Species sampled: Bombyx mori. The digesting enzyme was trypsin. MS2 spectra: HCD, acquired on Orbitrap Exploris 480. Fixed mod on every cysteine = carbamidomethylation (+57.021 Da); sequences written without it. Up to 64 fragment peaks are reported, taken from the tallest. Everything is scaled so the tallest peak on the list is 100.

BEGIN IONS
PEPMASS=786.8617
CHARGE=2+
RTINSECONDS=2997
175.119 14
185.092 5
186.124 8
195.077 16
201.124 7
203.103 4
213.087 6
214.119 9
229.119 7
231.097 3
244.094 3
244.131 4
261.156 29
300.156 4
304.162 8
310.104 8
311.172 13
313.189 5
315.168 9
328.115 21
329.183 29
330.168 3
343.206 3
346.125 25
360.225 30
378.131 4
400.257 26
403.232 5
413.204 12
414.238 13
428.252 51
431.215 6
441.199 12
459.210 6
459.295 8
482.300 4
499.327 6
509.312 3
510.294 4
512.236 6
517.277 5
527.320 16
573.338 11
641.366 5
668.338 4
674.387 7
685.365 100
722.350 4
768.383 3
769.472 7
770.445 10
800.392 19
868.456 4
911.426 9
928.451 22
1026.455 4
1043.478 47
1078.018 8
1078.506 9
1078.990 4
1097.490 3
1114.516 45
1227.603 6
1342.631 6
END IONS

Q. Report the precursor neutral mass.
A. 1571.709 Da; that is (m/z − 1.00728) times 2.

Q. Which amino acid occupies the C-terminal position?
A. Arginine (R).

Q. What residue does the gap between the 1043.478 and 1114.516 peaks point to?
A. Gap: 71.038 | Match: alanine (A) | Residue mass: 71.037

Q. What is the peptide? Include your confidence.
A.
1. ETDLADQDPANVER 0.99

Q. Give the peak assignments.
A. 175.12 is y1+, 186.12 is internal NV-CO, 201.12 is internal DL-CO, 203.10 is a2+, 213.09 is b2-H2O+, 214.12 is internal NV, 229.12 is internal DL, 231.10 is b2+, 244.09 is internal DQ, 300.16 is internal DLA, 304.16 is y2+, 328.12 is b3-H2O+, 330.17 is internal TDL, 346.13 is b3+, 403.23 is y3+, 431.22 is a4+, 441.20 is b4-H2O+, 459.21 is b4+, 512.24 is b5-H2O+, 517.28 is y4+, 668.34 is y6-NH3+, 685.37 is y6+, 800.39 is y7+, 911.43 is y8-NH3+, 928.45 is y8+, 1026.46 is y9-NH3+, 1043.48 is y9+, 1097.49 is y10-NH3+, 1114.52 is y10+, 1227.60 is y11+, 1342.63 is y12+

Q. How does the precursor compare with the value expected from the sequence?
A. From the calculated m/z, 786.8604, an error of +1.6 ppm follows.

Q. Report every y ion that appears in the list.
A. y1, y2, y3, y4, y6, y7, y8, y9, y10, y11 and y12.

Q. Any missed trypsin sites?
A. Zero missed sites.

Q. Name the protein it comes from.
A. PX domain-containing protein (A0A8R1WKL5), residues 31 to 44.